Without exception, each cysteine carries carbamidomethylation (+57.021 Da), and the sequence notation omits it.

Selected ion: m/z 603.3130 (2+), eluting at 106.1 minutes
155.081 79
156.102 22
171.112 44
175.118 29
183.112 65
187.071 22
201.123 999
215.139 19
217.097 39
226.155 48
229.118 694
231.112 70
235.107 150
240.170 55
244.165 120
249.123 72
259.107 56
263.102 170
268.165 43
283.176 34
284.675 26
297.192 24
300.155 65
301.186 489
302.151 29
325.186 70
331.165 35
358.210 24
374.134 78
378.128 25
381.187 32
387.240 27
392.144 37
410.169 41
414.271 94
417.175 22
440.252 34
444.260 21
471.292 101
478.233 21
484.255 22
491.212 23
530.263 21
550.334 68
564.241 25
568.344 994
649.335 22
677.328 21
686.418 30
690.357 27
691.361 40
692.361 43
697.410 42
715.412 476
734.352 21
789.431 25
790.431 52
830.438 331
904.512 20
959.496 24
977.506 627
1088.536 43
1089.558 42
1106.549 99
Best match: VEFDFPGIGPK (firm, 99%)
PTMs: none
Elemental formula: C58H84N12O16
Precursor mass error: -1.1 ppm
Matched intensity: 83%
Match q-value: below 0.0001
Peak labels:
155.081 79 internal-PG
156.102 22 ?
171.112 44 internal-GI
175.118 29 ?
183.112 65 ?
187.071 22 ?
201.123 999 a(2)
215.139 19 ?
217.097 39 ?
226.155 48 y(2)-H2O
229.118 694 b(2)
231.112 70 ?
235.107 150 internal-FD-CO
240.170 55 ?
244.165 120 y(2)
249.123 72 ?
259.107 56 ?
263.102 170 internal-FD
268.165 43 internal-PGI
283.176 34 y(3)-H2O
284.675 26 y(6)++
297.192 24 ?
300.155 65 ?
301.186 489 y(3)
302.151 29 internal-FPG
325.186 70 internal-PGIG
331.165 35 ?
358.210 24 y(7)++
374.134 78 internal-EFD-H2O
378.128 25 ?
381.187 32 ?
387.240 27 ?
392.144 37 internal-EFD
410.169 41 internal-FDF
414.271 94 y(4)
417.175 22 internal-DFPG
440.252 34 ?
444.260 21 ?
471.292 101 y(5)
478.233 21 ?
484.255 22 ?
491.212 23 b(4)
530.263 21 ?
550.334 68 ?
564.241 25 ?
568.344 994 y(6)
649.335 22 ?
677.328 21 ?
686.418 30 ?
690.357 27 ?
691.361 40 ?
692.361 43 ?
697.410 42 ?
715.412 476 y(7)
734.352 21 ?
789.431 25 ?
790.431 52 ?
830.438 331 y(8)
904.512 20 ?
959.496 24 y(9)-H2O
977.506 627 y(9)
1088.536 43 y(10)-H2O
1089.558 42 ?
1106.549 99 y(10)

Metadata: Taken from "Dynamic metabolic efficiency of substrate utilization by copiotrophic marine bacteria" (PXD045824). The study covers Alteromonas macleodii and Ruegeria pomeroyi DSS-3. The enzyme used for digestion was trypsin. Note that the instrument was Orbitrap Fusion.